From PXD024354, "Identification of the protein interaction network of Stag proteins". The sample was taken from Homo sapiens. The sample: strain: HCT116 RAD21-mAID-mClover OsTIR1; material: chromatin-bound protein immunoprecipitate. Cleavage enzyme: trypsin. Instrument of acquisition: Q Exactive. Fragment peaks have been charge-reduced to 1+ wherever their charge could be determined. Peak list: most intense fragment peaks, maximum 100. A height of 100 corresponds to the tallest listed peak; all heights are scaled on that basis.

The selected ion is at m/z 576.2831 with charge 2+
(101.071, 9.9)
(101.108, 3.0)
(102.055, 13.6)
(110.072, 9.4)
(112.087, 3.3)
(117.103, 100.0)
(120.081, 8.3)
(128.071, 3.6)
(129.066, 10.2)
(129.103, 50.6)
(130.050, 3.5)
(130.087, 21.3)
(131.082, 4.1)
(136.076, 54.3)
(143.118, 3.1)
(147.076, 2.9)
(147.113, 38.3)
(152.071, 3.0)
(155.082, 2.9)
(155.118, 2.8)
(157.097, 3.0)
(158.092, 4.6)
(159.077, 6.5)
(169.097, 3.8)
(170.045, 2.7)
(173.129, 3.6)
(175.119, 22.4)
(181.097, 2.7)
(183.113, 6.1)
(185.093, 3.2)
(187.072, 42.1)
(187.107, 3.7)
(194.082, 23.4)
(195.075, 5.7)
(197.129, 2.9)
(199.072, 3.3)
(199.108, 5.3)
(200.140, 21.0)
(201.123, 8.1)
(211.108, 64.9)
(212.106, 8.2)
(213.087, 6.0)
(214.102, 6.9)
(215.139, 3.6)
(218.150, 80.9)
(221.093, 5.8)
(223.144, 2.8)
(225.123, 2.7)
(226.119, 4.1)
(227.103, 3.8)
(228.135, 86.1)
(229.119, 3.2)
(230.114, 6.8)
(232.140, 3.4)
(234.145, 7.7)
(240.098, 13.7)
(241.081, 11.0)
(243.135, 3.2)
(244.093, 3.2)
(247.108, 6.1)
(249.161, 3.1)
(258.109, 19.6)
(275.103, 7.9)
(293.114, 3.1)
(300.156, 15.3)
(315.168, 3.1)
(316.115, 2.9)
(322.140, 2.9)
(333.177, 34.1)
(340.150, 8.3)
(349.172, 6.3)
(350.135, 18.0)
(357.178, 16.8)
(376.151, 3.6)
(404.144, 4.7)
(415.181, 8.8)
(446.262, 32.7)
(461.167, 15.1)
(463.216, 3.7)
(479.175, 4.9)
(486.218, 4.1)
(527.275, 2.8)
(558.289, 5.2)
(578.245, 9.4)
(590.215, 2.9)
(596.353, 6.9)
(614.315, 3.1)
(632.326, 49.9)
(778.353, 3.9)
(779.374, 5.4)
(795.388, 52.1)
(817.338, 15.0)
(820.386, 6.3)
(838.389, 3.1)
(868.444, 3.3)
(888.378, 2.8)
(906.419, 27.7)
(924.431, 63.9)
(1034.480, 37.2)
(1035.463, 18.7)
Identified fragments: 101.071 imm(Q); 101.108 imm(K); 102.055 imm(E); 129.103 y1-H2O; 130.087 y1-NH3; 136.076 imm(Y); 147.113 y1; 159.077 int(GE-CO); 187.072 int(GE); 200.140 a2; 201.123 y2-NH3; 211.108 b2-NH3; 215.139 int(EL-CO); 218.150 y2; 221.093 int(YG); 225.123 int(EL-H2O); 228.135 b2; 229.119 int(LD); 230.114 int(QE-CO); 240.098 int(QE-H2O); 243.135 int(EL); 258.109 int(QE); 275.103 int(EY-H2O); 293.114 int(EY); 300.156 int(GEL); 315.168 y3-H2O; 333.177 y3; 340.150 b3-NH3; 350.135 int(EYG); 357.178 b3; 415.181 int(GELD); 446.262 y4; 463.216 int(YGEL); 479.175 int(EYGE); 614.315 y6-H2O; 632.326 y6; 795.388 y7; 906.419 y8-H2O; 924.431 y8; 1034.480 y9-H2O; 1035.463 y9-NH3
Peptide matches:
1. VQEYGELDAK - 0.99
Modifications: none; Theoretical neutral mass: 1150.5506 Da; Error: +0.9 ppm; Matched intensity: 69%; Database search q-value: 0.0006; Protein's organism: Homo sapiens; Precursor neutral mass: 1150.552 Da; Stretches of unproven order: V1-Q2, G5-E6